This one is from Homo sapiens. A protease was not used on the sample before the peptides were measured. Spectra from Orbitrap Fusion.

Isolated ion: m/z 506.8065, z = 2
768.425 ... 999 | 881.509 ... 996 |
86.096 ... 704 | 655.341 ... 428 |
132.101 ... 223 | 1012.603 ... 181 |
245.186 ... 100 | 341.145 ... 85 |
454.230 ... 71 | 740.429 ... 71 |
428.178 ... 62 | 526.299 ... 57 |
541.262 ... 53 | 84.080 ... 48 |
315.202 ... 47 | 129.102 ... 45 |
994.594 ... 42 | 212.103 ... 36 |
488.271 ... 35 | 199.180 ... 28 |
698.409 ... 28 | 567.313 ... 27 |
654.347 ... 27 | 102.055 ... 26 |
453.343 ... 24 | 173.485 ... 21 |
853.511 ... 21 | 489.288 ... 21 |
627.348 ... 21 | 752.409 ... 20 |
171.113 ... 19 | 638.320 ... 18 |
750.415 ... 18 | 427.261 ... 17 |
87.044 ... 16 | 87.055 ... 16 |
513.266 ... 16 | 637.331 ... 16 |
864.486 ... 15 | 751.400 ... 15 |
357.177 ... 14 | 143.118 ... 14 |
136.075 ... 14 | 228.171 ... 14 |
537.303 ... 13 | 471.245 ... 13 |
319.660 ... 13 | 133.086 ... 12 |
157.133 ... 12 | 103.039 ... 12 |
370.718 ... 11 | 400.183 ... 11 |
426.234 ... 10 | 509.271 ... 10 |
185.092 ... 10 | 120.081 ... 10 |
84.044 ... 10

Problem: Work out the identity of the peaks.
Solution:
84.044,E-H2O immonium
84.080,K-NH3 immonium
86.096,L/I immonium
87.055,N immonium
102.055,E immonium
132.101,y1
185.092,internal SP
212.103,internal PN
228.171,b2
245.186,y2
315.202,b3
319.660,b6-NH3^2
341.145,internal PNE
357.177,internal NEL
428.178,internal SPNE
454.230,internal PNEL
509.271,b5-NH3
526.299,b5
567.313,internal PNELI
627.348,a6
637.331,b6-H2O
638.320,b6-NH3
655.341,b6
698.409,y6
740.429,a7
750.415,b7-H2O
751.400,b7-NH3
768.425,b7
853.511,a8
864.486,b8-NH3
881.509,b8
1012.603,prec

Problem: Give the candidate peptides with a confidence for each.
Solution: KVSPNELIL
P(correct): 0.99
Competing matches: none

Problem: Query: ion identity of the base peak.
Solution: m/z 768.425: b7, the first 7 residues (KVSPNEL), charge 1+.

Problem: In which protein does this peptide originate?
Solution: Eukaryotic translation initiation factor 3 subunit F (EIF3F, O00303), residues 162 to 170.

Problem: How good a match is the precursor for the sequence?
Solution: Calculation gives m/z 506.8055, hence an error of +2.0 ppm.

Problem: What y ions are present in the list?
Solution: y1, y2 and y6.